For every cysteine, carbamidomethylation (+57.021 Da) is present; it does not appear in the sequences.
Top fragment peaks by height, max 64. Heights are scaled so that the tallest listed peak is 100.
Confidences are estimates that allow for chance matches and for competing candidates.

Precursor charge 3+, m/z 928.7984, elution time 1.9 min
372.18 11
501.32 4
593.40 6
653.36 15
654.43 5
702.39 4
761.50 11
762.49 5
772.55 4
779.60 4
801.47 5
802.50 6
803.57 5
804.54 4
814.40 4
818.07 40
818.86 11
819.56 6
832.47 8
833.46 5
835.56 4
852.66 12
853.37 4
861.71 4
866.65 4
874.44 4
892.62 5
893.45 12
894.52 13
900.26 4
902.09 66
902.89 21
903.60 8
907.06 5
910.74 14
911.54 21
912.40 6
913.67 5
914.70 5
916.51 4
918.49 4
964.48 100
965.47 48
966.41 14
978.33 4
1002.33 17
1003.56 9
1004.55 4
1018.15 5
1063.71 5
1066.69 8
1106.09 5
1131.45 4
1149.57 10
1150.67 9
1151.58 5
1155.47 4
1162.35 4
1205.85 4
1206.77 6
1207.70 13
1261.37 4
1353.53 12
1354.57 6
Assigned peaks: 372.18 is y3, 653.36 is y6, 964.48 is y9, 1063.71 is y10, 832.47 is b7, 1149.57 is b10, 1353.53 is b12, 761.50 is b14^2+, 818.07 is b15^2+, 910.74 is b17^2+, 1066.69 is b20^2+, 814.40 is b7-H2O, 1131.45 is b10-H2O, 852.66 is b16-H2O^2+, 902.09 is b17-H2O^2+, 1106.09 is b21-H2O^2+, 654.43 is y6 iso1, 833.46 is b7 iso1, 965.47 is y9 iso1, 1354.57 is b12 iso1
Peptide call: MPLEDFVGLFGM(ox)PALSVPDVPALPQQ
Probability: 0.85
Molecular formula: C128H198N28O37S2; Calculated mass: 2783.3914 Da; Intensity explained: 57%; Bonds covered: 9 of 25; Neutral mass: 2783.373 Da

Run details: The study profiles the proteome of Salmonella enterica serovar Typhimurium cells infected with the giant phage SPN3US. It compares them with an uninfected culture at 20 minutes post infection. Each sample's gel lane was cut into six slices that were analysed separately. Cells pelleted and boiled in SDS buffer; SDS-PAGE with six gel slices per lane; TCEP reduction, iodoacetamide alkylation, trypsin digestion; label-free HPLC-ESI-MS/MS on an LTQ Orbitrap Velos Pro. Proteins were subjected to digestion with trypsin. Mass spectrometer: LTQ Orbitrap Velos. Expect fragment mass errors of up to 0.5 m/z.